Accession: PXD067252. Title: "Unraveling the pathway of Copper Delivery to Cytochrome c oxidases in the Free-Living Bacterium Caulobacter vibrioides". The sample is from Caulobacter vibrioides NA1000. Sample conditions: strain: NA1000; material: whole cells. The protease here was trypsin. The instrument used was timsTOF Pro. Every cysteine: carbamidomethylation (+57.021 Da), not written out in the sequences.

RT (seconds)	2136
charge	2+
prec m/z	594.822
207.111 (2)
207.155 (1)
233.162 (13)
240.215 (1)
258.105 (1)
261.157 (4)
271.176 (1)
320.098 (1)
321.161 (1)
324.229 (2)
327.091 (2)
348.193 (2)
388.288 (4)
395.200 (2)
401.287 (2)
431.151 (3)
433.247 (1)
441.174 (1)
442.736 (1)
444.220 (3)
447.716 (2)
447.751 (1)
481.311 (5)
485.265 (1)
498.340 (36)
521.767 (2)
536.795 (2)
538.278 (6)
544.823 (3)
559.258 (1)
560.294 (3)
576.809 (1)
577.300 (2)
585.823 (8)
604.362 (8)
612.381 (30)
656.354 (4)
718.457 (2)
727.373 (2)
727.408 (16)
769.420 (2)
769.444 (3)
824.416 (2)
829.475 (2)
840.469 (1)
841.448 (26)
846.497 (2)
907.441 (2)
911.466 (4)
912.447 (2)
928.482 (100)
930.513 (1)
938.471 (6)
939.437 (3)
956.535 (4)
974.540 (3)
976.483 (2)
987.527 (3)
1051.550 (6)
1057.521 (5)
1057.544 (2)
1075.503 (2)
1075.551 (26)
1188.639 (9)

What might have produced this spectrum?
IFSNDNPLLR (99%)

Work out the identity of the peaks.
a2 233.162
b2 261.157
y2-NH3 271.176
internal PLL 324.229
b3 348.193
y3 401.287
internal SNDN 431.151
internal NDNP 441.174
b4-H2O 444.220
y4-NH3 481.311
y4 498.340
y9(2+) 538.278
y5 612.381
y6 727.408
y7-NH3 824.416
y7 841.448
y8 928.482
y9-H2O 1057.544
y9 1075.551
prec 1188.639

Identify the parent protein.
2-polyprenyl-6-methoxyphenol hydroxylase (CCNA_00106, A0A0H3C4H9), residues 372 to 381.

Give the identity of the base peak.
m/z 928.482 is identified as y8, representing the last 8 residues (SNDNPLLR), charge 1+.